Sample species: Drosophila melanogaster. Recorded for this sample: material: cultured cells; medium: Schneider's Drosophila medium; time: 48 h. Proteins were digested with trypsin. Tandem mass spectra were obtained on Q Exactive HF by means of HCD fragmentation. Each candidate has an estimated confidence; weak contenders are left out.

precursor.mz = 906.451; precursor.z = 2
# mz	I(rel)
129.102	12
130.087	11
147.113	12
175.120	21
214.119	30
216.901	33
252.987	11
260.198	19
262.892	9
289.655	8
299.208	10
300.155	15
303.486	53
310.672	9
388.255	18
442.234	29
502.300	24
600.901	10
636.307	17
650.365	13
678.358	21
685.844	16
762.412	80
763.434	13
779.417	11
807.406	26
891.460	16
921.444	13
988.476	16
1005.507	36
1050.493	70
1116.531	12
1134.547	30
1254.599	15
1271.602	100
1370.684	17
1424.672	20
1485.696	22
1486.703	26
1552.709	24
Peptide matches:
  AAALDVHENEPYNGALK (99%)
Mods: none
Formula: C79H122N22O27
Cleavages seen: 12 of 16
Neutral mass: 1810.887 Da
Order not fixed by the main ion series: P11-Y12, G14-A15
Assignments: 129.102 is y1-H2O, 130.087 is y1-NH3, 147.113 is y1, 214.119 is b3, 260.198 is y2, 300.155 is int(ALD), 388.255 is y4, 442.234 is b5, 502.300 is y5, 636.307 is y11^2+, 650.365 is a7, 678.358 is b7, 685.844 is y12^2+, 762.412 is y7, 807.406 is b8, 891.460 is y8, 921.444 is b9, 988.476 is y9-NH3, 1005.507 is y9, 1050.493 is b10, 1116.531 is y10-H2O, 1134.547 is y10, 1254.599 is y11-NH3, 1271.602 is y11, 1370.684 is y12, 1424.672 is b13, 1485.696 is y13, 1486.703 is y13 isotope, 1552.709 is b15